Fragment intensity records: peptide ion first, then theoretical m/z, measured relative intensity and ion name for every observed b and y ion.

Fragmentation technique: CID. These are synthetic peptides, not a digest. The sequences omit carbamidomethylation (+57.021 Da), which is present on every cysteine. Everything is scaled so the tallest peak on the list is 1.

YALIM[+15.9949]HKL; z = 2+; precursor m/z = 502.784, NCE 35
235.11 <0.84> [b2]
260.20 <0.35> [y2]
329.19 <0.06> [y5²⁺]
348.19 <0.47> [b3]
373.19 <0.10> [b6²⁺]
385.73 <1.00> [y6²⁺]
397.26 <0.37> [y3]
421.25 <0.67> [y7²⁺]
437.24 <0.94> [b7²⁺]
461.28 <0.18> [b4]
544.29 <0.61> [y4]
608.31 <0.06> [b5]
657.38 <0.75> [y5]
745.37 <0.20> [b6]
770.46 <0.84> [y6]
841.50 <0.08> [y7]
873.47 <0.08> [b7]

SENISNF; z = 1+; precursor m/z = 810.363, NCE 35
331.12 <0.30> [b3]
367.16 <0.09> [y3]
444.21 <0.94> [b4]
480.25 <0.12> [y4]
531.24 <0.56> [b5]
594.29 <0.29> [y5]
645.28 <1.00> [b6]

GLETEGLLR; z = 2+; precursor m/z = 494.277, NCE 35
171.11 <0.29> [b2]
175.12 <0.14> [y1]
288.20 <0.46> [y2]
300.16 <0.17> [b3]
401.20 <0.31> [b4]
409.22 <0.46> [y7²⁺]
458.31 <1.00> [y4]
530.25 <0.46> [b5]
587.27 <0.40> [b6]
688.40 <0.91> [y6]
700.35 <0.17> [b7]
813.44 <0.20> [b8]
817.44 <0.69> [y7]

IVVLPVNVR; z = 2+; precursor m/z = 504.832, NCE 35
175.12 <0.06> [y1]
213.16 <0.38> [b2]
274.19 <0.03> [y2]
292.68 <0.11> [y5²⁺]
312.23 <0.36> [b3]
349.22 <0.02> [y6²⁺]
388.23 <0.02> [y3]
398.76 <0.09> [y7²⁺]
425.31 <0.42> [b4]
448.29 <0.10> [y8²⁺]
487.30 <0.17> [y4]
584.35 <1.00> [y5]
621.43 <0.02> [b6]
697.44 <0.38> [y6]
796.50 <0.95> [y7]
834.54 <0.01> [b8]
895.57 <0.01> [y8]

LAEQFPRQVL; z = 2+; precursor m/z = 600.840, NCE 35
185.13 <0.03> [b2]
231.17 <0.02> [y2]
314.17 <0.05> [b3]
359.23 <0.04> [y3]
380.23 <0.02> [y6²⁺]
442.23 <0.10> [b4]
444.26 <0.03> [y7²⁺]
485.76 <0.18> [b8²⁺]
508.78 <0.09> [y8²⁺]
515.33 <0.05> [y4]
535.29 <1.00> [b9²⁺]
544.30 <0.34> [y9²⁺]
589.30 <0.14> [b5]
612.38 <0.39> [y5]
686.35 <0.02> [b6]
759.45 <0.14> [y6]
842.45 <0.03> [b7]
887.51 <0.06> [y7]
970.51 <0.04> [b8]
1016.55 <0.03> [y8]
1069.58 <0.03> [b9]

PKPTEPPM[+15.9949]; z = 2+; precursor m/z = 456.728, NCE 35
166.05 <0.14> [y1]
212.63 <0.01> [b4²⁺]
226.15 <0.21> [b2]
263.11 <0.10> [y2]
277.15 <0.02> [b5²⁺]
323.21 <0.02> [b3]
360.16 <1.00> [y3]
374.21 <0.09> [b7²⁺]
408.20 <0.04> [y7²⁺]
424.26 <0.65> [b4]
489.20 <0.02> [y4]
553.30 <0.56> [b5]
590.25 <0.02> [y5]
650.35 <0.03> [b6]
687.30 <0.38> [y6]
747.40 <0.14> [b7]
815.40 <0.02> [y7]

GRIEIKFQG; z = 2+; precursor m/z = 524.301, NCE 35
204.10 <0.08> [y2]
351.17 <0.12> [y3]
422.76 <0.08> [b7²⁺]
456.26 <0.36> [b4]
479.26 <0.20> [y4]
486.78 <0.16> [b8²⁺]
495.79 <1.00> [y8²⁺]
569.34 <0.28> [b5]
592.35 <0.12> [y5]
697.44 <0.64> [b6]
844.50 <0.32> [b7]

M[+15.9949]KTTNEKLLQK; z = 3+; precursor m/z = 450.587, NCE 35
138.57 <0.03> [b2²⁺]
147.11 <0.12> [y1]
239.62 <0.12> [b4²⁺]
275.17 <0.06> [y2]
276.14 <0.16> [b2]
315.22 <0.16> [y5²⁺]
377.19 <0.06> [b3]
379.74 <0.06> [y6²⁺]
388.26 <0.22> [y3]
425.21 <0.06> [b7²⁺]
436.76 <0.12> [y7²⁺]
478.23 <0.06> [b4]
481.75 <0.12> [b8²⁺]
487.29 <0.16> [y8²⁺]
501.34 <0.59> [y4]
537.81 <1.00> [y9²⁺]
538.29 <0.88> [b9²⁺]
592.28 <0.12> [b5]
602.32 <0.41> [b10²⁺]
629.43 <0.12> [y5]
721.32 <0.16> [b6]

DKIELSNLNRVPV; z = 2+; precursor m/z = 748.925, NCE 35
215.14 <0.06> [y2]
244.13 <0.02> [b2]
314.21 <0.03> [y3]
357.21 <0.03> [b3]
470.31 <0.05> [y4]
486.26 <0.03> [b4]
570.82 <0.02> [y10²⁺]
584.35 <0.14> [y5]
592.33 <0.20> [b10²⁺]
599.34 <0.07> [b5]
627.36 <0.17> [y11²⁺]
641.86 <1.00> [b11²⁺]
686.37 <0.04> [b6]
690.39 <0.22> [b12²⁺]
691.41 <0.08> [y12²⁺]
697.44 <0.05> [y6]
800.41 <0.01> [b7]
811.48 <0.04> [y7]
898.51 <0.14> [y8]
913.50 <0.03> [b8]
1011.59 <0.09> [y9]
1027.54 <0.02> [b9]
1140.64 <0.10> [y10]
1183.64 <0.07> [b10]
1253.72 <0.05> [y11]
1282.71 <0.69> [b11]

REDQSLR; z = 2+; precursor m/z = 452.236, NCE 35
175.12 <0.35> [y1]
286.15 <0.10> [b2]
288.20 <0.10> [y2]
309.66 <0.02> [y5²⁺]
365.18 <0.08> [b6²⁺]
374.19 <1.00> [y6²⁺]
375.24 <0.37> [y3]
401.18 <0.87> [b3]
503.29 <1.00> [y4]
529.24 <0.19> [b4]
616.27 <0.15> [b5]
618.32 <0.12> [y5]
729.35 <0.35> [b6]
747.36 <0.13> [y6]

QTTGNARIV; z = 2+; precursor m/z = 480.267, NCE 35
230.11 <0.14> [b2]
231.17 <0.29> [y2]
365.71 <0.43> [y7²⁺]
387.27 <0.57> [y3]
421.73 <0.71> [b8²⁺]
458.31 <1.00> [y4]
572.35 <0.14> [y5]
629.37 <0.29> [y6]
730.42 <0.43> [y7]

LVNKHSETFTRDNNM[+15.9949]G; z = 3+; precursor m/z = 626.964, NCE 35
213.16 <0.06> [b2]
223.07 <0.06> [y2]
327.20 <0.02> [b3]
337.12 <0.04> [y3]
404.72 <0.13> [b7²⁺]
451.16 <0.04> [y4]
455.30 <0.17> [b4]
485.71 <0.04> [y8²⁺]
528.78 <0.23> [b9²⁺]
536.23 <0.02> [y9²⁺]
566.19 <0.08> [y5]
579.30 <0.17> [b10²⁺]
592.36 <0.06> [b5]
644.27 <0.04> [y11²⁺]
657.35 <0.12> [b11²⁺]
679.39 <0.04> [b6]
712.80 <0.06> [y12²⁺]
714.87 <0.19> [b12²⁺]
722.29 <0.08> [y6]
771.89 <0.23> [b13²⁺]
808.43 <0.06> [b7]
823.34 <0.19> [y7]
828.91 <1.00> [b14²⁺]
833.87 <0.60> [y14²⁺]
883.40 <0.02> [y15²⁺]
970.40 <0.08> [y8]
1071.45 <0.08> [y9]

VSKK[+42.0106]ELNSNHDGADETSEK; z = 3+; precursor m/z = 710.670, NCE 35
276.16 <0.02> [y2]
315.20 <0.03> [b3]
363.19 <0.07> [y3]
364.22 <0.01> [b6²⁺]
421.24 <0.02> [b7²⁺]
464.24 <0.19> [y4]
464.76 <0.07> [b8²⁺]
485.31 <0.16> [b4]
544.73 <0.22> [y10²⁺]
590.31 <0.19> [b10²⁺]
593.28 <0.24> [y5]
601.75 <0.07> [y11²⁺]
614.35 <0.13> [b5]
645.27 <0.17> [y12²⁺]
647.82 <0.37> [b11²⁺]
676.33 <0.06> [b12²⁺]
702.29 <0.97> [y13²⁺]
727.43 <0.05> [b6]
758.83 <0.25> [y14²⁺]
769.37 <0.13> [b14²⁺]
779.34 <0.04> [y7]
823.35 <0.42> [y15²⁺]
833.89 <0.15> [b15²⁺]
836.36 <0.50> [y8]
841.48 <0.06> [b7]
884.41 <0.09> [b16²⁺]
908.40 <1.00> [y16²⁺]
928.51 <0.09> [b8]
951.39 <0.38> [y9]
972.45 <0.29> [y17²⁺]
992.45 <0.17> [b18²⁺]
1015.97 <0.07> [y18²⁺]
1042.55 <0.10> [b9]
1088.45 <0.06> [y10]
1179.61 <0.01> [b10]
1202.49 <0.01> [y11]
1403.57 <0.02> [y13]